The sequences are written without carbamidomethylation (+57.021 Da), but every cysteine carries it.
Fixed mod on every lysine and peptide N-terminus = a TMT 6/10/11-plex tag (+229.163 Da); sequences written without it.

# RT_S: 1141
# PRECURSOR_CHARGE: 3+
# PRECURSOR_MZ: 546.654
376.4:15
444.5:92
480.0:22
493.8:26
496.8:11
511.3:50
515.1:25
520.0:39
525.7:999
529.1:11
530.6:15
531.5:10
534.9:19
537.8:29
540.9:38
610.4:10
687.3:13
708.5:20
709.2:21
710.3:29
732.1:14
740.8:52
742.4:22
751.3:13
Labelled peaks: 444.5 = b4^2+; 493.8 = b5^2+
What it could be:
1. ANKDVM[+15.9949]EK (fairly high, 90%)
Calculated mass: 1636.9427 Da
Matched intensity: 7%
Backbone bonds with an ion: 2 of 7
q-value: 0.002
Source protein: Hepatoma-derived growth factor-related protein 2 (HDGFL2, Q7Z4V5)
Residues the ladder does not order: A1-D4, M6-K8

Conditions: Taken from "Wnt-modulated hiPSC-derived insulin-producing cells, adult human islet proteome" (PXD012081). Sample: Homo sapiens. Recorded for this sample: run type: fraction series; material: hiPSC-derived pancreatic endocrine cells and adult pancreatic islets (mixed in TMT pool); extract: basic pH reversed-phase peptide fraction. Proteolytic enzyme: trypsin. Instrument and fragmentation method: Orbitrap Fusion, CID. Fragment masses are of low resolution, good to about 0.5 m/z.